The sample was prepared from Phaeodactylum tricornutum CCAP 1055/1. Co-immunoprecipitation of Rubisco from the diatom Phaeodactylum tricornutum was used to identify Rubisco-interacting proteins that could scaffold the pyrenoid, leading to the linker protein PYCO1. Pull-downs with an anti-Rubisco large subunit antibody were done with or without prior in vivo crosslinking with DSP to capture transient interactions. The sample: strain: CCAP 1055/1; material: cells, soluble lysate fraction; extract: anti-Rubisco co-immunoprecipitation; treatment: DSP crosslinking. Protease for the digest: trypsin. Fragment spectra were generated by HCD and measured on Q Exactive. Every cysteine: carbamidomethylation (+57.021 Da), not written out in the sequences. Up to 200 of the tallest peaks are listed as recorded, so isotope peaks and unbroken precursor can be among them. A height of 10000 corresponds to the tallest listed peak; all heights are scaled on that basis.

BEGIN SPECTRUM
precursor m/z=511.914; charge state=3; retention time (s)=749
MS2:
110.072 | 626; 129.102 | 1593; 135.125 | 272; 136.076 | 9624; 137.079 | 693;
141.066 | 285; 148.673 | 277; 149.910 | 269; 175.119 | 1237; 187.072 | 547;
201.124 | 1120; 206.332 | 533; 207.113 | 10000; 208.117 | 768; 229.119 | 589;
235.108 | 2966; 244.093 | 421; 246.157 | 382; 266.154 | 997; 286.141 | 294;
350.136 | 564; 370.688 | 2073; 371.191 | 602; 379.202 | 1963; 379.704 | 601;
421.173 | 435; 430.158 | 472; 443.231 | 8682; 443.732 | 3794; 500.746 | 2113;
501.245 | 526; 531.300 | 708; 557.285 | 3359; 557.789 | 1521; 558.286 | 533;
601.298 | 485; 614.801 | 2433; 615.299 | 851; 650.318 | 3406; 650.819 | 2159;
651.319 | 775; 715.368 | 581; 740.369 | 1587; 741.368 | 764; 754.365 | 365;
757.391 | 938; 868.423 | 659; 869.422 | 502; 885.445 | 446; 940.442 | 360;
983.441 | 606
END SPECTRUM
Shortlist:
  AYADIDGAPEERAR - confident, 99%
Modified residues: none
Molecular formula: C64H100N20O24
Share of listed intensity explained: 91%
Bonds covered: 9 of 13
Protein: Elongation factor Tu, chloroplastic (tufA, A0T0K6)
Species: Phaeodactylum tricornutum
Precursor neutral mass: 1532.720 Da
Order not fixed by the main ion series: A1-Y2, G7-A8, P9-E10, E11-R12
Annotation: 136.076 [Imm-Y]; 137.079 [Imm-Y isotope]; 175.119 [y1]; 187.072 [AD internal]; 201.124 [DI-CO internal]; 207.113 [a2]; 208.117 [a2 isotope]; 229.119 [DI internal]; 235.108 [b2]; 244.093 [DGA internal]; 246.157 [y2]; 266.154 [y4^2+]; 286.141 [IDG internal]; 350.136 [YAD internal]; 370.688 [y6-NH3^2+]; 371.191 [y6-NH3^2+ isotope]; 379.202 [y6^2+]; 379.704 [y6^2+ isotope]; 421.173 [b4]; 443.231 [y8^2+]; 443.732 [y8^2+ isotope]; 500.746 [y9^2+]; 501.245 [y9^2+ isotope]; 531.300 [y4]; 557.285 [y10^2+]; 557.789 [y10^2+ isotope]; 558.286 [y10^2+ 2nd isotope]; 614.801 [y11^2+]; 615.299 [y11^2+ isotope]; 650.318 [y12^2+]; 650.819 [y12^2+ isotope]; 651.319 [y12^2+ 2nd isotope]; 740.369 [y6-NH3]; 741.368 [y6-NH3 isotope]; 757.391 [y6]; 868.423 [y8-NH3]; 869.422 [y8-NH3 isotope]; 885.445 [y8]